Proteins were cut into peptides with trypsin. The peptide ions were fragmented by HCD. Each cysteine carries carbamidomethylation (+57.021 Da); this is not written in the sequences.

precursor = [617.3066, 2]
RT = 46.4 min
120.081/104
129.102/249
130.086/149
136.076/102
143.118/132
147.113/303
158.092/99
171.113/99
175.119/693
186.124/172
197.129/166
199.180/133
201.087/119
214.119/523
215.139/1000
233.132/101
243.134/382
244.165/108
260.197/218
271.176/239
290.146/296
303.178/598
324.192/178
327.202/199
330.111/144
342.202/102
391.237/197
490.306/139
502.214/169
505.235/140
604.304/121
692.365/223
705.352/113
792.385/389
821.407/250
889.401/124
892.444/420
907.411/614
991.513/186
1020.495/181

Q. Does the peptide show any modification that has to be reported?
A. Yes, the peptide is modified: carbamylation on the N-terminus.

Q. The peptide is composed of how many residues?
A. It has 11 residues.

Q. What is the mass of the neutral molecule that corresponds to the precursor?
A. Multiplying (m/z − 1.00728) by 2 gives a neutral mass of 1232.599 Da.

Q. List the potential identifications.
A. (carb)-GIIDSTVSDQR
Estimated confidence: 99%

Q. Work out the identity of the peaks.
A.
| m/z | ion |
|---|---|
| 175.12 | y1 |
| 907.41 | y8 |
| 303.18 | y2 |
| 214.12 | b2 |
| 792.39 | y7 |
| 327.20 | b3 |
| 1020.50 | y9 |
| 186.12 | a2 |
| 505.24 | y4 |
| 889.40 | y8-18 |
| 604.30 | y5 |
| 705.35 | y6 |
| 342.20 | IID internal |
| 158.09 | y1-17 |

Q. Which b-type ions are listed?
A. b2 and b3.

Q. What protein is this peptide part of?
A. Plasma membrane calcium-transporting ATPase 1 (ATP2B1, P20020), residues 779 to 789.

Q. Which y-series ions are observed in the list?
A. y1, y2, y4, y5, y6, y7, y8 and y9.